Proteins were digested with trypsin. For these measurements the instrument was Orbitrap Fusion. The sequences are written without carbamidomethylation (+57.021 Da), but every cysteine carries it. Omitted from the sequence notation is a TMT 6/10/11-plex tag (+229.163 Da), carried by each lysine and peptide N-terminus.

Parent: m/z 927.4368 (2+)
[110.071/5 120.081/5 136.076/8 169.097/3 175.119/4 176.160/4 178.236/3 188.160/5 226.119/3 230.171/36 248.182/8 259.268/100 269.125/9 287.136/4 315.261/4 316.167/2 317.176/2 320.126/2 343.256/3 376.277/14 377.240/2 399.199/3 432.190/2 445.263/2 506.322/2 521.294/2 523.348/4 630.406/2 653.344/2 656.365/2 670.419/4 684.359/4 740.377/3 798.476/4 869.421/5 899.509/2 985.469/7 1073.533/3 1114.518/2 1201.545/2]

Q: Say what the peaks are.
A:
175.119 y1
653.344 y5
740.377 y6
869.421 y7
377.240 b1
521.294 b3
684.359 b4
985.469 b6
1114.518 b7
1201.545 b8
656.365 a4
120.081 immonium F
136.076 immonium Y
230.171 cleaved tag

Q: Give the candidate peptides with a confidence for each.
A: FGSYWDESPAFYR (0.99)

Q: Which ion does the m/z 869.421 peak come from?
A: The ion y7 gives the peak at m/z 869.421; it corresponds to the last 7 residues (ESPAFYR), charge 1+.

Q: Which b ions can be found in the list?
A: b1, b3, b4, b6, b7 and b8.

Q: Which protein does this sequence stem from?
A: Spore coat polysaccharide biosynthesis protein SpsA (spsA, P39621), residues 176 to 188.

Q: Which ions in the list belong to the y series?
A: y1, y5, y6 and y7.